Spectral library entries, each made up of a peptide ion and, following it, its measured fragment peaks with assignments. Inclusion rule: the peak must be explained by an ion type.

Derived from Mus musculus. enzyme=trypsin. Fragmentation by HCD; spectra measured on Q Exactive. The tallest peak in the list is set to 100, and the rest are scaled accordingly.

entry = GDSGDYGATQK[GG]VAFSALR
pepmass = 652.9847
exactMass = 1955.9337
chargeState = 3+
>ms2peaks
664.3754 / 100 "y6+"
593.3390 / 56 "y5+"
763.4447 / 48 "y7+"
446.2709 / 29 "y4+"
260.0873 / 22 "b3+"
136.0751 / 20 "immonium Y"
175.1181 / 18 "y1+"
1005.5789 / 18 "y8+"
173.0558 / 15 "b2+"
145.0602 / 14 "a2+"
617.8477 / 12 "y10++"
1234.6840 / 12 "y10+"
414.1242 / 10 "b5-H2O+"
299.0984 / 9 "b4-H2O+"
672.8747 / 6 "y12-H2O++"
432.1357 / 5 "b5+"
472.2472 / 5 "internal TQK[GG]"
242.0771 / 5 "b3-H2O+"
1133.6403 / 4 "y9+"
359.2393 / 4 "y3+"
681.8790 / 4 "y12++"
608.8472 / 4 "y10-H2O++"
336.1212 / 3 "internal GDY"
203.0668 / 3 "internal DS"
342.2126 / 3 "y3-NH3+"
413.2483 / 3 "internal K[GG]VA"
571.3225 / 3 "internal TQK[GG]V"
159.0766 / 2 "internal SA"
Match confidence: 99%

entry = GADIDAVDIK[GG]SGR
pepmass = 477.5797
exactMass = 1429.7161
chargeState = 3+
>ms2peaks
789.4217 / 100 "y6+"
101.0714 / 93 "a2+"
201.1235 / 88 "internal DI-CO"
129.0661 / 67 "b2+"
561.3100 / 44 "y4+"
319.1723 / 41 "y3+"
244.0929 / 35 "b3+"
888.4900 / 32 "y7+"
344.1454 / 32 "internal DID"
187.0714 / 32 "internal AD"
229.1185 / 31 "internal DI"
674.3953 / 27 "y5+"
1074.5580 / 26 "y9+"
415.1816 / 20 "internal ADID"
959.5266 / 18 "y8+"
159.0764 / 14 "internal AD-CO"
401.1672 / 13 "internal DAVD"
444.7508 / 12 "y7++"
286.1389 / 12 "internal DAV"
337.7016 / 12 "y5++"
300.1564 / 10 "internal ADI"
232.1403 / 9 "y2+"
537.7817 / 8 "y9++"
175.1190 / 8 "y1+"
143.1178 / 7 "internal AV-CO"
281.1599 / 6 "y4++"
395.2130 / 5 "y6++"
771.4064 / 3 "y6-H2O+"
171.1127 / 3 "internal AV"
471.2619 / 3 "y8-H2O++"
215.1026 / 2 "internal VD"
Match confidence: 99%

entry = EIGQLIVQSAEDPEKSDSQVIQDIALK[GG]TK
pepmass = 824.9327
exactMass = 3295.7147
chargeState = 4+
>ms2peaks
1030.5889 / 100 "y8+"
902.5297 / 78 "y7+"
674.4192 / 71 "y5+"
410.2024 / 52 "b4-H2O+"
299.1708 / 50 "internal IGQ"
1143.6726 / 49 "y9+"
523.2870 / 45 "b5-H2O+"
490.2967 / 41 "y3+"
603.3854 / 36 "y4+"
1013.5652 / 35 "y8-NH3+"
787.4996 / 33 "y6+"
1208.6118 / 24 "y21++"
1007.5432 / 22 "y17++"
357.1752 / 21 "internal IQD"
541.2955 / 21 "b5+"
244.0918 / 19 "internal QD"
654.3843 / 19 "b6+"
636.3705 / 18 "b6-H2O+"
228.1348 / 16 "internal VQ"
506.7942 / 16 "y8-H2O++"
507.2888 / 16 "y8-NH3++"
428.2140 / 15 "b4+"
248.1607 / 15 "y2+"
242.1500 / 14 "internal QL"
1264.1311 / 13 "y22-NH3++"
243.1339 / 13 "b2+"
1242.7454 / 13 "y10+"
753.4498 / 12 "b7+"
1027.9982 / 11 "b19++"
227.1758 / 11 "internal LI"
412.2568 / 11 "internal IGQL"
1322.1742 / 11 "y23++"
341.2171 / 6 "internal IVQ"
1077.5276 / 6 "b20++"
355.1971 / 6 "internal PEK"
1065.0618 / 5 "y18++"
515.7965 / 5 "y8++"
572.3386 / 5 "y9++"
Match confidence: 99%

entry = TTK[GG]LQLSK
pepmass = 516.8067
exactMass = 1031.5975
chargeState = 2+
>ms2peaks
84.0812 / 100 "immonium K-NH3"
234.1450 / 62 "y2+"
830.5075 / 60 "y6+"
588.3707 / 55 "y5+"
175.1071 / 52 "a2+"
130.0864 / 41 "y1-NH3+"
129.1024 / 37 "y1-H2O+"
203.1029 / 36 "b2+"
466.2817 / 35 "y7++"
147.1128 / 34 "y1+"
86.0968 / 30 "immonium L/I"
347.2285 / 26 "y3+"
415.7580 / 23 "y6++"
74.0606 / 22 "a1+"
507.8026 / 21 "precursor-H2O++"
475.2881 / 18 "y4+"
457.2768 / 17 "y4-H2O+"
445.2402 / 14 "b3+"
216.1343 / 13 "y2-H2O+"
84.0449 / 11 "immonium Q-NH3"
427.2285 / 11 "b3-H2O+"
484.2858 / 10 "internal K[GG]LQ"
458.2606 / 10 "y4-NH3+"
356.2274 / 9 "internal K[GG]L"
597.3714 / 8 "internal K[GG]LQL"
242.1503 / 6 "internal LQ"
931.5610 / 5 "y7+"
185.0925 / 4 "b2-H2O+"
686.3765 / 4 "b5+"
Match confidence: 99%

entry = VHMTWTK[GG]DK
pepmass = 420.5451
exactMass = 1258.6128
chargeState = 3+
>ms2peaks
237.1344 / 100 "b2+"
129.1022 / 93 "y1-H2O+"
159.0915 / 82 "immonium W"
110.0714 / 69 "immonium H"
504.2774 / 58 "y3+"
147.1127 / 54 "y1+"
262.1397 / 53 "y2+"
605.3254 / 52 "y4+"
368.1743 / 46 "b3+"
130.0861 / 35 "y1-NH3+"
469.2216 / 32 "b4+"
209.1391 / 17 "a2+"
104.0531 / 14 "immonium M"
451.2102 / 12 "b4-H2O+"
791.3999 / 10 "y5+"
Match confidence: 99%